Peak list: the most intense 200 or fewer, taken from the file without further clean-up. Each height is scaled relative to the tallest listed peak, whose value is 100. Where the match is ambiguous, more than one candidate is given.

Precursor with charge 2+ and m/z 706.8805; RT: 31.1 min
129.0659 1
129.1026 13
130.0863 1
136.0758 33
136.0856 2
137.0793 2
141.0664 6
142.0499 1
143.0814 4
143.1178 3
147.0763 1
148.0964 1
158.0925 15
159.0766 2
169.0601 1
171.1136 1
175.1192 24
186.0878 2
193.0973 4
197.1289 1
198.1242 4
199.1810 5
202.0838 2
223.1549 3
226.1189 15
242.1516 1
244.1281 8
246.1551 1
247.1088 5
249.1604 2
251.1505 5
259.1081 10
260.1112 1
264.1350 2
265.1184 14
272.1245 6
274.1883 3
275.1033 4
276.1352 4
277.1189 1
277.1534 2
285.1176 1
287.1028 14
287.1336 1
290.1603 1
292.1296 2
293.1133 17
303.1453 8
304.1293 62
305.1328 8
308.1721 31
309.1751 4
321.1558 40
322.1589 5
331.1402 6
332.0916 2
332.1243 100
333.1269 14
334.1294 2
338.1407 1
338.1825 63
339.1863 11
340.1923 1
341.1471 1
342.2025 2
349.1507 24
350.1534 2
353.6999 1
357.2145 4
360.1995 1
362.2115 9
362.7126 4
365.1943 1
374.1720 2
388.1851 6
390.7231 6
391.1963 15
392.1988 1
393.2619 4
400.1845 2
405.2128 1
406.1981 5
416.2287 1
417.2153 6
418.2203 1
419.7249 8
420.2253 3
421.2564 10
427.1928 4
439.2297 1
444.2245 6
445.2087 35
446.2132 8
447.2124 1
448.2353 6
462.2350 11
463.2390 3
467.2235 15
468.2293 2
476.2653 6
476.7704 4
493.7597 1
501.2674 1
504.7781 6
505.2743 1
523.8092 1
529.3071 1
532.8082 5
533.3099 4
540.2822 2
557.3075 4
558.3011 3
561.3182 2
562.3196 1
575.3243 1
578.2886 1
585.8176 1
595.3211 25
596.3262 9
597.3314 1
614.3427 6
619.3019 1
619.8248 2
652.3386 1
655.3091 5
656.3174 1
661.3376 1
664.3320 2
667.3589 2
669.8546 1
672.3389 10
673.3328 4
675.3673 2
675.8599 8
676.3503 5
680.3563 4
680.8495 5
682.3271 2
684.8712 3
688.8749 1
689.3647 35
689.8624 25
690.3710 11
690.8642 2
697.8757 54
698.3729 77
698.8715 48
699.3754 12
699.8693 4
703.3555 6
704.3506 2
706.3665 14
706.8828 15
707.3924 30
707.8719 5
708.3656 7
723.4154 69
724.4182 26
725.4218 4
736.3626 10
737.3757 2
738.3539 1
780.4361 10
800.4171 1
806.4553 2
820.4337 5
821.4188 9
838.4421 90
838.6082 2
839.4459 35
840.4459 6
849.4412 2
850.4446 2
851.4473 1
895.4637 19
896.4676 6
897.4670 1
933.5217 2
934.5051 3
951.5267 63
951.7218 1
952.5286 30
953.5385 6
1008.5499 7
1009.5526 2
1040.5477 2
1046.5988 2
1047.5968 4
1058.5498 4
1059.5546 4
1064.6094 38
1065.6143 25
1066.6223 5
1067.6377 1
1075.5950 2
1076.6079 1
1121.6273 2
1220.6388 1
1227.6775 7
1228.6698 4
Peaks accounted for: 332.12 b2-17; 838.44 y6; 698.37 precursor-17^2; 723.42 y5; 338.18 y2; 951.53 y7; 697.88 precursor-18^2; 698.87 precursor-17^2 M+1; 321.16 a2; 1064.61 y8; 839.45 y6 M+1; 445.21 b3-17; 136.08 imm. Y; 952.53 y7 M+1; 724.42 y5 M+1; 595.32 y4; 1065.61 y8 M+1; 175.12 y1; 349.15 b2; 293.11 internal-EY; 706.88 precursor^2; 158.09 a1; 467.22 y3; 333.13 b2-17 M+1; 265.12 internal-EY-28; 699.38 precursor-17^2 M+2; 462.24 b3; 339.19 y2 M+1; 672.34 b5-18; 821.42 y6-17; 362.21 y5^2; 596.33 y4 M+1; 419.72 y6^2; 244.13 internal-DK; 446.21 b3-17 M+1; 1227.68 y9; 953.54 y7 M+2; 840.45 y6 M+2; 444.22 b3-18; 476.27 y7^2; 614.34 y9^2; 331.14 b2-18; 322.16 a2 M+1; 820.43 y6-18; 532.81 y8^2; 1066.62 y8 M+2; 1058.55 b8-17; 275.10 internal-EY-18; 725.42 y5 M+2; 533.31 y8^2 M+1; 362.71 y5^2 M+1; 557.31 b4-18; 357.21 internal-LDK; 476.77 y7^2 M+1; 1059.55 b8-17 M+1; 934.51 y7-17; 463.24 b3 M+1; 420.23 y6^2 M+1; 186.09 b1; 277.15 internal-YL; 933.52 y7-18; 249.16 internal-YL-28; 342.20 internal-LLD; 334.13 b2-17 M+2; 1046.60 y8-18; 468.23 y3 M+1; 137.08 imm. Y M+1; 350.15 b2 M+1; 619.82 b9^2; 353.70 y5-17^2; 501.27 internal-DKKE; 523.81 y8-18^2; 340.19 y2 M+2; 447.21 b3-17 M+2; 578.29 y4-17; 575.32 b4; 597.33 y4 M+2; 1220.64 b9-18
Likeliest peptide: (+57.02)-QYLLDKKEYR - outside chance

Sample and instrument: Species: Homo sapiens. The sample: material: lens fiber cells; extract: urea-insoluble fraction; lens region: inner nucleus. Peptides were generated by digestion with trypsin. The spectra come from Q Exactive, and fragmentation was by HCD.